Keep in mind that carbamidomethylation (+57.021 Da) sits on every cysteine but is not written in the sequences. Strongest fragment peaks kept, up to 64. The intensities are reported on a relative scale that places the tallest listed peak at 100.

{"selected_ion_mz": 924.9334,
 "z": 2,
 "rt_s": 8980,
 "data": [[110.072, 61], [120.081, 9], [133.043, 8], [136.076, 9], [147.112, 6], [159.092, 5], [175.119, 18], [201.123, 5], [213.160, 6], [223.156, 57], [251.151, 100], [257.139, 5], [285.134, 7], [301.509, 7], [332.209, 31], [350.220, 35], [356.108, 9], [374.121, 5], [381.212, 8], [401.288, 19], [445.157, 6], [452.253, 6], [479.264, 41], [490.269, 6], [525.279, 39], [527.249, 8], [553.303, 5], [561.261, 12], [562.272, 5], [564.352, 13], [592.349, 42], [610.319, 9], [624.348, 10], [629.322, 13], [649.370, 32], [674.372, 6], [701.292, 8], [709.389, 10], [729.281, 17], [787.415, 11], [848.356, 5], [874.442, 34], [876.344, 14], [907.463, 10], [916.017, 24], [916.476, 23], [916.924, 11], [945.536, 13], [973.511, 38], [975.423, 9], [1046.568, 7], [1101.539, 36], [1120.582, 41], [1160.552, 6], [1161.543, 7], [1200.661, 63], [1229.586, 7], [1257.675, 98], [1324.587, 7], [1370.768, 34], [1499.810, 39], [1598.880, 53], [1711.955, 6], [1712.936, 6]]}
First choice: EEDAFHFVSYVPVN[Ammonia-loss]GR, probability 0.70
Explained peaks: {"y1": 175.119, "y5": 525.279, "y6": 624.348, "y7": 787.415, "y8": 874.442, "y9": 973.511, "y10": 1120.582, "y11 2+": 629.322, "b3": 374.121, "b4": 445.157, "b6": 729.281, "b8": 975.423, "b11": 1324.587, "b3-H2O": 356.108, "a6": 701.292, "Imm-H": 110.072, "Imm-F": 120.081, "Imm-Y": 136.076}

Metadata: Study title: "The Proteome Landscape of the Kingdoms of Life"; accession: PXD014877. Sample conditions: organism: Gallus gallus; fraction: high-pH fraction 7. The protein sample was treated with trypsin for digestion. The peptide ions were fragmented by HCD; the mass spectrometer was Q Exactive.